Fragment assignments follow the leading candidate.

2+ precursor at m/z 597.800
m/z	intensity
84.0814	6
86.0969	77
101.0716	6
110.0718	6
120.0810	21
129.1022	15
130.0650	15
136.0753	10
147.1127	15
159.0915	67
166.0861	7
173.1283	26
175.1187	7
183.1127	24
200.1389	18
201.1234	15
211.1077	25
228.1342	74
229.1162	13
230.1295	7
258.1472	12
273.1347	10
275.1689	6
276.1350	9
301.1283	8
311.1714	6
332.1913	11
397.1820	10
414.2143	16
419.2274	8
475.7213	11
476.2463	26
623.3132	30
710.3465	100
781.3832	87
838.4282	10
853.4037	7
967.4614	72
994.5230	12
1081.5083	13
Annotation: 710.35 -> y7, 781.38 -> y8, 86.10 -> imm. L/I, 228.13 -> b2, 967.46 -> y9, 159.09 -> imm. W, 623.31 -> y6, 476.25 -> y5, 211.11 -> b2-NH3, 120.08 -> imm. F, 200.14 -> a2, 414.21 -> b3, 129.10 -> y1-H2O, 147.11 -> y1, 1081.51 -> y10, 258.15 -> y2-NH3, 475.72 -> y9-NH3 2+, 332.19 -> y3, 397.18 -> b3-NH3, 273.13 -> internal-NW-CO, 301.13 -> internal-NW, 419.23 -> y4, 275.17 -> y2, 84.08 -> imm. K-NH3, 101.07 -> imm. Q
Peptide call: LNWASFGSGQK (99%)
PTMs: none
Explained intensity: 81%
Bonds covered: 10 of 10
Precursor neutral mass: 1193.585 Da
Order not shown by the fragments: none

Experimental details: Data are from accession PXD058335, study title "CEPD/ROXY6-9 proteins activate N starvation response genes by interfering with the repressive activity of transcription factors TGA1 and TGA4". Sample organism: Arabidopsis thaliana. Sample conditions: strain: Col-0; material: root; treatment: biotin 150 µM, 1 h; extract: streptavidin pull-down of biotinylated proteins. Protease: trypsin. Instrument: Q Exactive HF. These are deconvoluted peaks, so an ion of higher charge, the precursor included, can appear at its 1+ m/z.